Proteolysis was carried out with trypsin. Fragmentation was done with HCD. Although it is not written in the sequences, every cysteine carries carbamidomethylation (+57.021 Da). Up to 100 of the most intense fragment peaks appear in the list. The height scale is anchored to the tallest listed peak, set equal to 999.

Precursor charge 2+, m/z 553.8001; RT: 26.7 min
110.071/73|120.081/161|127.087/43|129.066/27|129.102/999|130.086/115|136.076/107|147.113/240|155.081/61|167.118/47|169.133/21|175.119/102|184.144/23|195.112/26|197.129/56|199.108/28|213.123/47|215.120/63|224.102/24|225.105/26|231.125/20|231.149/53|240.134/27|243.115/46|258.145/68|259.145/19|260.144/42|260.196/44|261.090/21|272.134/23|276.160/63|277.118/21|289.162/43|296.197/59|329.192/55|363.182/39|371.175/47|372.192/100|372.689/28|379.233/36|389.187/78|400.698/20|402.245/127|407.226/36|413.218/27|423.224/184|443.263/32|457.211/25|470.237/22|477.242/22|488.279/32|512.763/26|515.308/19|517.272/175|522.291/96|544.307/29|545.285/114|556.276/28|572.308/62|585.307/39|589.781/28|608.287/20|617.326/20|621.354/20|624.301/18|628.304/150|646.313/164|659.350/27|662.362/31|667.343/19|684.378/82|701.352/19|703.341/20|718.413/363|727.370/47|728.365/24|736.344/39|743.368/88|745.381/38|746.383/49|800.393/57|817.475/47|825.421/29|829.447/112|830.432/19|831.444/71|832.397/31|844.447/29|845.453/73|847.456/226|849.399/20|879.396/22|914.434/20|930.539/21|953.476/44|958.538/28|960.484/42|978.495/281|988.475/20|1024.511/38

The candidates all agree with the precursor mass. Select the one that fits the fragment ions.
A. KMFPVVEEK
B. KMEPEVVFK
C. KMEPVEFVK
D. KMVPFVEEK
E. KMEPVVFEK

E

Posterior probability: 0.99
Assigned peaks: {"Imm-F": 120.081, "y1-H2O": 129.102, "y1-NH3": 130.086, "y1": 147.113, "b2-NH3": 243.115, "y2-H2O": 258.145, "b2": 260.144, "int(PVV)": 296.197, "b3-H2O": 371.175, "b3": 389.187, "y3": 423.224, "int(PVVF)": 443.263, "int(MEPV)": 457.211, "y4": 522.291, "precursor-NH3(2+)": 545.285, "int(PVVFE)": 572.308, "b5": 585.307, "y5": 621.354, "b6-NH3": 667.343, "b6": 684.378, "y6": 718.413, "y7-H2O": 829.447, "y7-NH3": 830.432, "b7": 831.444, "y7": 847.456, "b8": 960.484, "y8": 978.495}